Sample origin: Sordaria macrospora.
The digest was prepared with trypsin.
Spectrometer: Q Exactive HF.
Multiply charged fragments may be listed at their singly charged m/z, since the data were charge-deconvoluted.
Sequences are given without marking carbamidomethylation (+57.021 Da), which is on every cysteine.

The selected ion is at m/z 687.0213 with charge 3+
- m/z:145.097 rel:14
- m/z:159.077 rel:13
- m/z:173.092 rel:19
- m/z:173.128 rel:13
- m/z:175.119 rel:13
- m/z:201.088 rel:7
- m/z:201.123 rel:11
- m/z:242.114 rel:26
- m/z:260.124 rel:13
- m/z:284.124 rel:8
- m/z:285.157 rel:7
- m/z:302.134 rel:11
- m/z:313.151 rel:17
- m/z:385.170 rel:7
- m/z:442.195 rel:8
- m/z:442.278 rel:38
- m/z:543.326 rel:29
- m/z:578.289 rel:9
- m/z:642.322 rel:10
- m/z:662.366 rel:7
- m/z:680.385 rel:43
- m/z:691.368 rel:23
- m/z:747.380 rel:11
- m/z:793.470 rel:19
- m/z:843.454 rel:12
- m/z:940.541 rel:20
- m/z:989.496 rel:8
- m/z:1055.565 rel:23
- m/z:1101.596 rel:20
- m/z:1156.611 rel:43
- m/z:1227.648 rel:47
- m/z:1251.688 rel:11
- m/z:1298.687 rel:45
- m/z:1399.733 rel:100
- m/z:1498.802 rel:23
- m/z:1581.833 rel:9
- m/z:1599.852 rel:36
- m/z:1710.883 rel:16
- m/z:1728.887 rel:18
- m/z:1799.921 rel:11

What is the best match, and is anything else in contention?
SATAETVTAATDFLHTPAVR
Match probability: 99%
Alternatives: n/a

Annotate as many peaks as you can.
145.097 -> AT-CO internal | 159.077 -> b2 | 173.092 -> AT internal | 173.128 -> TV-CO internal | 175.119 -> y1 | 201.088 -> AE internal | 201.123 -> TV internal | 242.114 -> b3-H2O | 260.124 -> b3 | 284.124 -> TAE-H2O internal | 302.134 -> TAE internal | 313.151 -> b4-H2O | 442.195 -> b5-H2O | 442.278 -> y4 | 543.326 -> y5 | 680.385 -> y6 | 691.368 -> y13-H2O^2 | 793.470 -> y7 | 940.541 -> y8 | 1055.565 -> y9 | 1156.611 -> y10 | 1227.648 -> y11 | 1298.687 -> y12 | 1399.733 -> y13 | 1498.802 -> y14 | 1581.833 -> y15-H2O | 1599.852 -> y15 | 1710.883 -> y16-H2O | 1728.887 -> y16 | 1799.921 -> y17

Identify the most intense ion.
m/z 1399.733 is labelled y13, which refers to the last 13 residues (TAATDFLHTPAVR), charge 1+.

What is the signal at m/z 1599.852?
Assignment for m/z 1599.852: y15, i.e. the last 15 residues (TVTAATDFLHTPAVR), charge 1+.

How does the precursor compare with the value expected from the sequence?
Using the theoretical m/z of 687.0200, one obtains an error of +1.9 ppm.